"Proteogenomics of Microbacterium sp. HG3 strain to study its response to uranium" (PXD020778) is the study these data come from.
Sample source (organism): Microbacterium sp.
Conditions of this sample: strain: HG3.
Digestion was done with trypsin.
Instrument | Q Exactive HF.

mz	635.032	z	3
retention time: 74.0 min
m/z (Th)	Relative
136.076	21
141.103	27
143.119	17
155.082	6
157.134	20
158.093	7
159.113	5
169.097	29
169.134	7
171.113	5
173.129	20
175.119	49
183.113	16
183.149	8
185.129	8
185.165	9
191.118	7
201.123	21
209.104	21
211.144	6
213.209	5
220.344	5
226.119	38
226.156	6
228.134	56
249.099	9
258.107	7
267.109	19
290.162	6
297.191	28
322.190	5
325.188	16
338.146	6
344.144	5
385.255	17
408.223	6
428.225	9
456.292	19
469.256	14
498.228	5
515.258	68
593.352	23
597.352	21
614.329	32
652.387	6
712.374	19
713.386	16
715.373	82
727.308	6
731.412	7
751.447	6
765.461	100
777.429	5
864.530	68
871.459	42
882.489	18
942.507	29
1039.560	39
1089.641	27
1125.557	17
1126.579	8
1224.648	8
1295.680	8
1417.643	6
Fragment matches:
m/z 175.119: y1
m/z 428.225: y4
m/z 515.258: y5
m/z 614.329: y6
m/z 715.373: y7
m/z 871.459: y9
m/z 942.507: y10
m/z 1039.560: y11
m/z 171.113: b2
m/z 765.461: b7
m/z 864.530: b8
m/z 1089.641: b11
m/z 158.093: y1-NH3
m/z 498.228: y5-NH3
m/z 143.119: a2
m/z 141.103: internal-PA-CO
m/z 169.097: internal-PA
m/z 173.129: internal-VT-CO
m/z 183.113: internal-VT-H2O
m/z 183.149: internal-LP-CO
m/z 201.123: internal-VT
m/z 211.144: internal-LP
m/z 226.119: internal-PAG
m/z 228.134: internal-AGV
m/z 325.188: internal-VPAG
Peptide: IGRLPIDVPAGVTVSVN[-17.0265]GR
ID confidence: 70%
Lower-ranked matches: none of these (30%)
Neutral mass: 1902.074 Da